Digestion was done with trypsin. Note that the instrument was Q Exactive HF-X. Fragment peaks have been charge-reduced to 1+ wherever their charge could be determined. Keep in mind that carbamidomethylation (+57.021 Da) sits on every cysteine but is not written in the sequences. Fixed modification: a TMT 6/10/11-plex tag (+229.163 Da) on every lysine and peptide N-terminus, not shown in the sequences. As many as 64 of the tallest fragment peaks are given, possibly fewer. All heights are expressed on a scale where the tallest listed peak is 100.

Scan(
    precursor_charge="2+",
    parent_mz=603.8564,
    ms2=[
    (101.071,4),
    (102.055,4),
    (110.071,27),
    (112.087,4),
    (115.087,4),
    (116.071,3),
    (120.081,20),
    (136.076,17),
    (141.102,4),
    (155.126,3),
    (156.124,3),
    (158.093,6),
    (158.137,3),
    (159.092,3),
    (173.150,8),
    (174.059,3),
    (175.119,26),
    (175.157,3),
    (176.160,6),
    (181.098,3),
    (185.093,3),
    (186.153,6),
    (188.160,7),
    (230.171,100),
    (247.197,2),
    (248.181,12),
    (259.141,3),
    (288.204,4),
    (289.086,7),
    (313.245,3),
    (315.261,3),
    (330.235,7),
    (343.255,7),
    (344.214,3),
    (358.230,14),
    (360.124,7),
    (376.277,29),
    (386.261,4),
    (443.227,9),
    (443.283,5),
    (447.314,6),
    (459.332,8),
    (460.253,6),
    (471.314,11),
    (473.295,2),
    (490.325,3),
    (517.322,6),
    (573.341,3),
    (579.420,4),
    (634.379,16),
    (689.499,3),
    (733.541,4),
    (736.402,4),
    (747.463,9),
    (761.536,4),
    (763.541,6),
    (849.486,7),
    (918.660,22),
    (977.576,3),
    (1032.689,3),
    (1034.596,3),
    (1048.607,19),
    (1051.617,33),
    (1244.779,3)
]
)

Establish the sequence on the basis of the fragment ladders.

A neutral mass of 1205.698 Da follows from the precursor at m/z 603.8564 with charge 2+.

y series, C-terminal residue first, counted from water plus a proton (19.018):
y1 175.119: +156.101 = R
y(n) 460.253: +285.134 = a gap consistent with E + R, or V + W
y(n) 573.341: +113.088 = L/I
y(n) 736.402: +163.061 = Y
y(n) 849.486: +113.084 = L/I
The whole peptide (MH+) lies 357.22 above the last y ion, matching Q with the terminal +229.16

Beginning at a proton (1.007), read the b ions from the N-terminus:
b1 358.230: +357.223 = Q with the terminal +229.16
b2 471.314: +113.084 = L/I
b3 634.379: +163.065 = Y
b4 747.463: +113.084 = L/I

What the steps support is QLYL[gap 285.134]R; they leave the rest open. Each L may be isoleucine.

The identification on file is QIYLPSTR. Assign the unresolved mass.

285.134: PST, 285.132 by calculation
Whole peptide: calculated 1205.697 Da, measured 1205.698.

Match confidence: 99%
What each peak is:
101.071  Imm-Q
112.087  Imm-R-NH3
136.076  Imm-Y
158.093  y1-NH3
175.119  y1
230.171  whole tag
259.141  y2-NH3
330.235  a1
358.230  b1
443.227  y4-NH3
460.253  y4
471.314  b2
573.341  y5
634.379  b3
736.402  y6
747.463  b4
849.486  y7